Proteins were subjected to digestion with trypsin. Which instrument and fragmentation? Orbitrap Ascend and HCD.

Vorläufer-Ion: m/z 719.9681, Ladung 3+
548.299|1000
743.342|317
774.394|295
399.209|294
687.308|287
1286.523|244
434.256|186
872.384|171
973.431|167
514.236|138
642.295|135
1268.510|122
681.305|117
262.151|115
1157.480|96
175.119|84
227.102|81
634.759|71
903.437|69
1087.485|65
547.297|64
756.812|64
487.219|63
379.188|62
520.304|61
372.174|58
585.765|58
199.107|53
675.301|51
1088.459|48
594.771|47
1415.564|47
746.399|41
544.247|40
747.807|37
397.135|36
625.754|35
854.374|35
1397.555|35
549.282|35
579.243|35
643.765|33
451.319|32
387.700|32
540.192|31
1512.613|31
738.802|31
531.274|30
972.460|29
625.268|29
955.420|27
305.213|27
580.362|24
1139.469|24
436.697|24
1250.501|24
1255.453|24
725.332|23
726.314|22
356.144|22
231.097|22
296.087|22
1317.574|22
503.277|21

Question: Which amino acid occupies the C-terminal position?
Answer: The residue is arginine (R).

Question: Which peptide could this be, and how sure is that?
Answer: [+304.2071]-ENPEES[+79.9663]DTETQDHSR [99%]

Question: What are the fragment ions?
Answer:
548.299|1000 b2
743.342|317 y6
774.394|295 b4
399.209|294 y3
687.308|287 prec-H3PO4^3+
1286.523|244 ?
434.256|186 b1
872.384|171 y7
973.431|167 y8
514.236|138 y4
642.295|135 y5
1268.510|122 ?
681.305|117 ?
262.151|115 y2
1157.480|96 y10-H3PO4
175.119|84 y1
227.102|81 internal PE
634.759|71 ?
903.437|69 b5
1087.485|65 b7-H3PO4
547.297|64 ?
756.812|64 y13-H3PO4^2+
487.219|63 y8^2+
379.188|62 ?
520.304|61 a2
372.174|58 y6^2+
585.765|58 ?
199.107|53 internal PE-CO
675.301|51 ?
1088.459|48 y9
594.771|47 ?
1415.564|47 ?
746.399|41 a4
544.247|40 ?
747.807|37 ?
397.135|36 ?
625.754|35 ?
854.374|35 y7-H2O
1397.555|35 ?
549.282|35 ?
579.243|35 y10-H3PO4^2+
643.765|33 y11-H3PO4^2+
451.319|32 ?
387.700|32 ?
540.192|31 ?
1512.613|31 y13-H3PO4
738.802|31 ?
531.274|30 b2-NH3
972.460|29 b6-H3PO4
625.268|29 y5-NH3
955.420|27 y8-H2O
305.213|27 cleaved tag
580.362|24 ?
1139.469|24 ?
436.697|24 y7^2+
1250.501|24 ?
1255.453|24 y10
725.332|23 y6-H2O
726.314|22 y6-NH3
356.144|22 internal PEE
231.097|22 internal TE
296.087|22 ?
1317.574|22 b9-H3PO4
503.277|21 ?